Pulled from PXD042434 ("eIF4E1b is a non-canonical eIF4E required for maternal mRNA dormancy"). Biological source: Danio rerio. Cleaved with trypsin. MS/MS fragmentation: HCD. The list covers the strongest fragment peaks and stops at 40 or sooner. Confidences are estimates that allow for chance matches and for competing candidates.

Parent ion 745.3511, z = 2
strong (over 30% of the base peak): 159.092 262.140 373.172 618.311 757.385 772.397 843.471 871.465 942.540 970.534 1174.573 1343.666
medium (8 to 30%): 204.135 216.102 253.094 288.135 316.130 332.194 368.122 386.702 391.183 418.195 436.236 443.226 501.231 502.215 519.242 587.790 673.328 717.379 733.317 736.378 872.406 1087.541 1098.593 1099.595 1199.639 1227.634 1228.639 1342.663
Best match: WESSKDPAEQQGK
Estimated probability: 99%
Monoisotopic mass: 1488.6845 Da; Error: +2.1 ppm; Explained intensity: 29%; Bond coverage: 6 of 12; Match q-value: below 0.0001; Neutral mass: 1488.688 Da; Order not shown by the fragments: W1-E2, S4-K5, P7-Q10, G12-K13
Fragment assignments: 159.092 = imm(W), 204.135 = y2, 288.135 = a2, 316.130 = b2, 332.194 = y3, 418.195 = internal-SSKD, 443.226 = y4-NH3, 587.790 = y11^2, 733.317 = b6, 757.385 = y7, 872.406 = y8, 1087.541 = y10, 1174.573 = y11
Another precursor seems to contribute: REATNTVVVQEDK (2+, m/z 744.89): 262.140 = y2, 391.183 = y3, 519.242 = y4, 618.311 = y5, 673.328 = b6, 717.379 = y6, 772.397 = b7, 871.465 = b8, 970.534 = b9, 1098.593 = b10, 1227.634 = b11, 1342.663 = b12